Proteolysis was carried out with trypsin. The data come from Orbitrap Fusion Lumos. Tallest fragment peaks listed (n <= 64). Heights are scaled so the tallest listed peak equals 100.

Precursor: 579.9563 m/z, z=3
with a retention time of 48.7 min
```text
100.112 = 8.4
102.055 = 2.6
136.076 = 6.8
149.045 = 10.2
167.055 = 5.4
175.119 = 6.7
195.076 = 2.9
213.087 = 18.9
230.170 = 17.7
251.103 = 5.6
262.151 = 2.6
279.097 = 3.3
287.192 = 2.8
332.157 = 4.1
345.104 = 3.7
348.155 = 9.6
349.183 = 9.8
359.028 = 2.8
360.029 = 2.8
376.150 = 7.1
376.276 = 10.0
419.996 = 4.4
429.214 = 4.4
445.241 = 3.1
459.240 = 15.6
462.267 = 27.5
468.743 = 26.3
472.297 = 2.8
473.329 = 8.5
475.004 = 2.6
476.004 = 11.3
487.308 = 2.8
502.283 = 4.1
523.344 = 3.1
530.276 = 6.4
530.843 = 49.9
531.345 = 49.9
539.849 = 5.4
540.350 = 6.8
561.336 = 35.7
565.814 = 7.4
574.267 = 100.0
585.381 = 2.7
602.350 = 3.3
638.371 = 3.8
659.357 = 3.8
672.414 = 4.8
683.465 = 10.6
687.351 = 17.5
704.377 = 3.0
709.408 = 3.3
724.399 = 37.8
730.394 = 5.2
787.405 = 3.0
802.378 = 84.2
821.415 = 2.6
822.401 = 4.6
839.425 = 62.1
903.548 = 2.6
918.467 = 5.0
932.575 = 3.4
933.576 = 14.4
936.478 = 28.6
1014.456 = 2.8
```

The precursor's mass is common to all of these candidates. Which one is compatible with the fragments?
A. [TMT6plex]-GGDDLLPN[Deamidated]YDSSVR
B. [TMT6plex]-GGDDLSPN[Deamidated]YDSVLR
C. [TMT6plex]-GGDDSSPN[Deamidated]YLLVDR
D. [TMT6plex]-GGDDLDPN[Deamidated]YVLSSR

It is D, [TMT6plex]-GGDDLDPN[Deamidated]YVLSSR. Tally of matched b and y ions: 5 for A, 5 for B, 4 for C and 15 for D.

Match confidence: 0.99
Annotation: 175.12 = y1 | 262.15 = y2 | 349.18 = y3 | 462.27 = y4 | 561.34 = y5 | 724.40 = y6 | 839.43 = y7 | 936.48 = y8 | 468.74 = y8^2 | 287.19 = b1 | 459.24 = b3 | 574.27 = b4 | 687.35 = b5 | 802.38 = b6 | 1014.46 = b8 | 332.16 = y3-NH3 | 445.24 = y4-NH3 | 821.42 = y7-H2O | 822.40 = y7-NH3 | 918.47 = y8-H2O | 659.36 = a5 | 213.09 = internal DP | 251.10 = internal N[Deamidated]Y-CO | 279.10 = internal N[Deamidated]Y | 376.15 = internal PN[Deamidated]Y | 136.08 = imm. Y | 230.17 = tag ion